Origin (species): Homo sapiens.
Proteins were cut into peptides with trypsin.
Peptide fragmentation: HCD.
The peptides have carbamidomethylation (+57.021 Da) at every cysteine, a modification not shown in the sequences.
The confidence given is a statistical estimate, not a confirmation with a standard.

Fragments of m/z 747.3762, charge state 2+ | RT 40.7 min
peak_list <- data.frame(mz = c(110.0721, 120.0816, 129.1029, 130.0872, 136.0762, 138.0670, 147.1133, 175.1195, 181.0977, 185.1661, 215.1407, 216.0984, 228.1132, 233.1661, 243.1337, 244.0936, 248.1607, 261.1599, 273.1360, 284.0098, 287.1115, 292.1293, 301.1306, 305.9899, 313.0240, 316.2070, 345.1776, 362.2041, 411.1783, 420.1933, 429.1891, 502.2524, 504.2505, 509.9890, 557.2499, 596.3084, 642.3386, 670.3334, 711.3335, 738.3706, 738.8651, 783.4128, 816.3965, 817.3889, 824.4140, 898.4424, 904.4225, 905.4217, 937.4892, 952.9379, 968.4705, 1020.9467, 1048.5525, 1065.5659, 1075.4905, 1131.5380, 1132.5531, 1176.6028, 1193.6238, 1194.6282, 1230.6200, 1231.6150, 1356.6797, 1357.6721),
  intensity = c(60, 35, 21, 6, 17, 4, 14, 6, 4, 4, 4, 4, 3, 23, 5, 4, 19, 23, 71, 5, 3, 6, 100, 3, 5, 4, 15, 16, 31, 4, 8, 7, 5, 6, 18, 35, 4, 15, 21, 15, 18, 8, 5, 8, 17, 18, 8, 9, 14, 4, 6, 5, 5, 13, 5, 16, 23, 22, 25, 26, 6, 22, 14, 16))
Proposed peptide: HYQQLLDSFNTK
How sure: high, 99%
PTMs: none; Elemental formula: C67H100N18O21; Error: +4.6 ppm; Bonds covered: 10 of 11; From protein: Dedicator of cytokinesis protein 4 (DOCK4, Q8N1I0); Position in protein: 930-941; Taxon: Homo sapiens; Precursor neutral mass: 1492.738 Da; Stretches of unproven order: S8-F9
Peaks accounted for: 110.07 [imm(H)], 120.08 [imm(F)], 129.10 [y1-18], 130.09 [y1-17], 136.08 [imm(Y)], 147.11 [y1], 216.10 [internal NT], 248.16 [y2], 273.14 [a2], 292.13 [internal YQ], 301.13 [b2], 345.18 [y3-17], 362.20 [y3], 411.18 [b3-18], 429.19 [b3], 557.25 [b4], 596.31 [y5], 642.34 [a5], 670.33 [b5], 711.33 [y6], 738.37 [parent-18^2+], 738.87 [parent-17^2+], 783.41 [b6], 824.41 [y7], 898.44 [b7], 937.49 [y8], 1065.57 [y9], 1132.55 [b9], 1176.60 [y10-17], 1193.62 [y10], 1194.63 [y10 isotope], 1356.68 [y11], 1357.67 [y11 isotope]